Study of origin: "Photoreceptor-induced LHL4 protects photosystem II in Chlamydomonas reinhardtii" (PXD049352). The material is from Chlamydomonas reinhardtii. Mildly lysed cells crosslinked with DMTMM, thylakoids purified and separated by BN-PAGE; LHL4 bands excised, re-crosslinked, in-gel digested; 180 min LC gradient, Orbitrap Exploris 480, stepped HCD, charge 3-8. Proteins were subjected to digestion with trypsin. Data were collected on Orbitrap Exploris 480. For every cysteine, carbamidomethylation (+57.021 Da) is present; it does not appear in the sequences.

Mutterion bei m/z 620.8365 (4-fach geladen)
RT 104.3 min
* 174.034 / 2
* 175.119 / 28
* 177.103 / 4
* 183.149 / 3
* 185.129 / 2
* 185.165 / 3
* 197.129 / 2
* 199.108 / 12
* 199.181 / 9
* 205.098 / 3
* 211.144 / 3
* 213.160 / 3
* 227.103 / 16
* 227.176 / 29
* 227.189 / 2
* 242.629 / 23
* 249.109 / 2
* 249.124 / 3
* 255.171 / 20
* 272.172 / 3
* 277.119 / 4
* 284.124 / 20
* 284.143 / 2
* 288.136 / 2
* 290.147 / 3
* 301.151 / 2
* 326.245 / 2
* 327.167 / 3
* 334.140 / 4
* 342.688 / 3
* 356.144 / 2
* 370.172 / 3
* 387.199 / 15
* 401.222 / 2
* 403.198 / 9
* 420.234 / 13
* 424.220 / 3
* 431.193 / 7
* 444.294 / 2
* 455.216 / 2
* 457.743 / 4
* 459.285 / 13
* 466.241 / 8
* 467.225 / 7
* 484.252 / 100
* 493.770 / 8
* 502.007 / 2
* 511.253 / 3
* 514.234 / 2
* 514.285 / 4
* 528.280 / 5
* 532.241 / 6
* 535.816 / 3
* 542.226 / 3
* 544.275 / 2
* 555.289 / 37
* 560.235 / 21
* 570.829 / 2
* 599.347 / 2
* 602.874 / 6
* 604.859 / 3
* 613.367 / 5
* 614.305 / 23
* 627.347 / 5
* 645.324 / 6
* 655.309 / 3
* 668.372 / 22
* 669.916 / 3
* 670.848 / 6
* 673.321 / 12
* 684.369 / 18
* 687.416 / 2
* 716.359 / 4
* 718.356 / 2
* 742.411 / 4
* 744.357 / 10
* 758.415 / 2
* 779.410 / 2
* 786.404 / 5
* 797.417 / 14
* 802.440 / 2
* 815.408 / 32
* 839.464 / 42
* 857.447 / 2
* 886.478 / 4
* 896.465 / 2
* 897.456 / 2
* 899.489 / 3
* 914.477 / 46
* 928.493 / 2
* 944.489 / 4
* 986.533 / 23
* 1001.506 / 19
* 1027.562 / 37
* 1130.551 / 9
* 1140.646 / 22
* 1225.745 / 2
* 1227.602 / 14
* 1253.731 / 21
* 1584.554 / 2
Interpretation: KGDLNVGMVLILPEGFELAPPDR
Reliability: confident, 99%
Not ruled out: none close
Mods: none
Calculated monoisotopic mass: 2479.3145 Da
Share of listed intensity explained: 75%
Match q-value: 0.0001
From protein: Cytochrome f (petA, P23577)
Location: 97-119
Precursor neutral mass: 2479.317 Da
Fragment assignments:
m/z 175.119: y1
m/z 177.103: int. GF-CO
m/z 183.149: int. LP-CO
m/z 185.129: int. LA
m/z 185.165: int. VL-CO
m/z 199.108: b4-NH3(2+)
m/z 199.181: int. LI-CO
m/z 205.098: int. GF
m/z 211.144: int. LP
m/z 213.160: int. VL
m/z 227.103: int. PE
m/z 227.176: int. LI
m/z 242.629: y4(2+)
m/z 249.124: int. FE-CO
m/z 277.119: int. FE
m/z 284.124: b3-NH3
m/z 288.136: int. VGM
m/z 290.147: y2
m/z 301.151: b3
m/z 326.245: int. VLI
m/z 334.140: int. EGF
m/z 342.688: b7(2+)
m/z 370.172: y3-NH3
m/z 387.199: y3
m/z 401.222: int. GMVL
m/z 431.193: int. PEGF
m/z 457.743: b9(2+)
m/z 466.241: y4-H2O
m/z 467.225: y4-NH3
m/z 484.252: y4
m/z 511.253: b5-NH3
m/z 514.285: b10(2+)
m/z 528.280: b5
m/z 555.289: y5
m/z 560.235: int. PEGFE
m/z 570.829: b11(2+)
m/z 614.305: y11(2+)
m/z 627.347: b6
m/z 668.372: y6
m/z 670.848: y12(2+)
m/z 673.321: int. PEGFEL
m/z 684.369: b7
m/z 779.410: y7-H2O
m/z 797.417: y7
m/z 815.408: b8
m/z 886.478: a9
m/z 896.465: b9-H2O
m/z 897.456: b9-NH3
m/z 914.477: b9
m/z 944.489: y8
m/z 1001.506: y9
m/z 1027.562: b10
m/z 1130.551: y10
m/z 1140.646: b11
m/z 1227.602: y11
m/z 1253.731: b12